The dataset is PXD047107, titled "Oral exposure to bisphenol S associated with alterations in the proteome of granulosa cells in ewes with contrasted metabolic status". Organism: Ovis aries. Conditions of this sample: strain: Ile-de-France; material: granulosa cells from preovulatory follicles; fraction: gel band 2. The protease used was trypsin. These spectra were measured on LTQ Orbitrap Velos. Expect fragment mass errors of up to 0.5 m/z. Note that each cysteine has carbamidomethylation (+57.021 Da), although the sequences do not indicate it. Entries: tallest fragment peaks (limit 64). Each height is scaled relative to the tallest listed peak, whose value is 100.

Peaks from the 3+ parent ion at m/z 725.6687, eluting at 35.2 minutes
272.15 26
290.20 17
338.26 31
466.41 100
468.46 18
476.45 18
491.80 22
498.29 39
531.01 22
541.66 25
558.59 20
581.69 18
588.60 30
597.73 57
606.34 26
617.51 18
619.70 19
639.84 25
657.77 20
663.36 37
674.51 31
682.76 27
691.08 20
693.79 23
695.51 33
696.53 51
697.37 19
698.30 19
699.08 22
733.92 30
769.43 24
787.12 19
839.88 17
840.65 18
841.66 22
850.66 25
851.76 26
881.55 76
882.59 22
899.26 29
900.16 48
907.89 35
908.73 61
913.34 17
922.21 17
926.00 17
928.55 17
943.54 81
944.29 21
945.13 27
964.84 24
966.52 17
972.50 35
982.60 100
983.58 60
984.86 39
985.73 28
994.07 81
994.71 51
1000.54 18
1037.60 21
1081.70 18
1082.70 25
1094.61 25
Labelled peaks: 466.41 y3; 982.60 y8; 943.54 y16(2+); 994.07 y17(2+); 881.55 y7; 983.58 y8 iso1; 597.73 b11(2+); 498.29 b5; 663.36 y17(3+); 907.89 y15(2+); 695.51 y5; 338.26 y2; 1094.61 b10; 541.66 y9(2+); 882.59 y7 iso1; 491.80 y8(2+); 1037.60 y18(2+); 1081.70 y9; 966.52 b9; 290.20 b3
Proposed peptide: TSTADYASFKVTGENDKYR plus a sodium ion in place of a proton (+21.982 Da), site not determined (prob. 0.90)
Precursor neutral mass: 2173.984 Da